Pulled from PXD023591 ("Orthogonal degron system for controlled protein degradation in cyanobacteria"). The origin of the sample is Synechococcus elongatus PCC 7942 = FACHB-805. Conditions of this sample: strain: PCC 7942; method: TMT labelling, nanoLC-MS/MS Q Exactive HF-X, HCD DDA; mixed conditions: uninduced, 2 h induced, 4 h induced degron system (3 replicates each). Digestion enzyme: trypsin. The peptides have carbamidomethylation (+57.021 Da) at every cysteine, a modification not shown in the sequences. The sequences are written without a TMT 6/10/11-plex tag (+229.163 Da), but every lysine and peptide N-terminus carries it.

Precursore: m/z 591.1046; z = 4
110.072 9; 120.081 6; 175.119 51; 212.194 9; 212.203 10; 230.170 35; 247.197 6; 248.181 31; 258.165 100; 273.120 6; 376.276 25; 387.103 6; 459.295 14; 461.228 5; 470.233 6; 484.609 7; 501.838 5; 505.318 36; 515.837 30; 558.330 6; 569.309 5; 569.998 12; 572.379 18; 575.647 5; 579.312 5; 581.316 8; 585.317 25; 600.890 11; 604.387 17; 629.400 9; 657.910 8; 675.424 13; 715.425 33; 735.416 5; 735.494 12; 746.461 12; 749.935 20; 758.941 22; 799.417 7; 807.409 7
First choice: KGATTIIGGGDSVAAVEK
Confidence: 0.99
PTMs: only the fixed ones
Formula: C95[13C]12H184N23[15N]3O32
Theoretical neutral mass: 2360.3884 Da
Precursor error: +0.4 ppm
Cleavages seen: 13 of 17
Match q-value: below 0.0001
Order not shown by the fragments: K1-T5
Fragment matches: 505.318 = y2; 230.170 = whole tag; 715.425 = b11 2+; 515.837 = b6 2+; 376.276 = y1; 758.941 = b12 2+; 749.935 = b12-H2O 2+; 572.379 = b7 2+; 604.387 = y3; 459.295 = b5 2+; 675.424 = y4; 746.461 = y5; 600.890 = b8 2+; 629.400 = b9 2+; 581.316 = y10 2+; 657.910 = b10 2+